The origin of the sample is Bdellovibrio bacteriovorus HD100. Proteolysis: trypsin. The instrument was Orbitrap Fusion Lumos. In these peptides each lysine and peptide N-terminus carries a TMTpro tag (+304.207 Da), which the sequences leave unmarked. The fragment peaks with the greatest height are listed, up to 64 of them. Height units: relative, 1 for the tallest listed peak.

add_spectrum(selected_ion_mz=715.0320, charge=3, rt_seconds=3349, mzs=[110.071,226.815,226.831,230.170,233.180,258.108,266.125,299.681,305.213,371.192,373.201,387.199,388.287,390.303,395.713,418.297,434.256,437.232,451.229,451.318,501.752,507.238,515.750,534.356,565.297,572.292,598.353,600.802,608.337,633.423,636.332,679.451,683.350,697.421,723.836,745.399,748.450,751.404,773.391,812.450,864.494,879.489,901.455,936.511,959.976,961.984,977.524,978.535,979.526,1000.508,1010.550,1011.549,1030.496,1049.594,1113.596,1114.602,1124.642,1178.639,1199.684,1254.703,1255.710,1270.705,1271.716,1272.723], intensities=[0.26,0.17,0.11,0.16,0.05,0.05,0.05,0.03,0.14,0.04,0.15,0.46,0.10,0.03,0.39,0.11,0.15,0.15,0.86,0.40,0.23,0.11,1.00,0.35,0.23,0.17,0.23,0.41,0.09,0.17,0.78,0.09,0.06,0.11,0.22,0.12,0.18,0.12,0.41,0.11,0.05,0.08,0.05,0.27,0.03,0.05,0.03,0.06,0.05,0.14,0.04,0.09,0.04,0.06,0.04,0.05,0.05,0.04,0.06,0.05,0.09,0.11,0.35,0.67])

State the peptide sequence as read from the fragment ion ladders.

The precursor at m/z 715.0320, charge 3+, has a neutral mass of 2142.074 Da.

y series, read from the C-terminus, beginning at water plus a proton (19.018):
y1 451.318: +432.300 = K(+304.21)
y2 598.353: +147.035 = M(+15.99)
y3 697.421: +99.068 = V
y4 812.450: +115.029 = D
y6 1000.508: +188.058 = a gap that could be G + M
y7 1113.596: +113.088 = L/I
Final y -> MH+: 1029.49 = an open gap

b ions: N-terminus first, starting mass one proton (1.007):
b1 434.256: +433.249 = E with the terminal +304.21
b2 565.297: +131.041 = M
b3 636.332: +71.035 = A
b4 773.391: +137.059 = H
b5 901.455: +128.064 = Q
b6 1030.496: +129.041 = E

Putting the steps together: EMAHQEL[gap 188.058]DVM[+15.9949]K. This is not a full sequence. Each L may be isoleucine.

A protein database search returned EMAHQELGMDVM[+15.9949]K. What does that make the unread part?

- GM: calculated 188.062, observed 188.058
Whole peptide: calculated 2142.077 Da, measured 2142.074.

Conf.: 0.99
Matched peaks:
110.071 → imm H
258.108 → internal QE
266.125 → internal HQ
299.681 → y2^2+
305.213 → intact tag
371.192 → internal QEL
387.199 → b4^2+
434.256 → b1
451.229 → b5^2+
451.318 → y1
507.238 → b6-17^2+
515.750 → b6^2+
534.356 → y2-64
565.297 → b2
572.292 → b7^2+
598.353 → y2
600.802 → b8^2+
608.337 → a3
633.423 → y3-64
636.332 → b3
697.421 → y3
723.836 → b10^2+
745.399 → a4
748.450 → y4-64
773.391 → b4
812.450 → y4
879.489 → y5-64
901.455 → b5
936.511 → y6-64
1000.508 → y6
1030.496 → b6
1049.594 → y7-64
1113.596 → y7
1114.602 → y7 13C
1178.639 → y8-64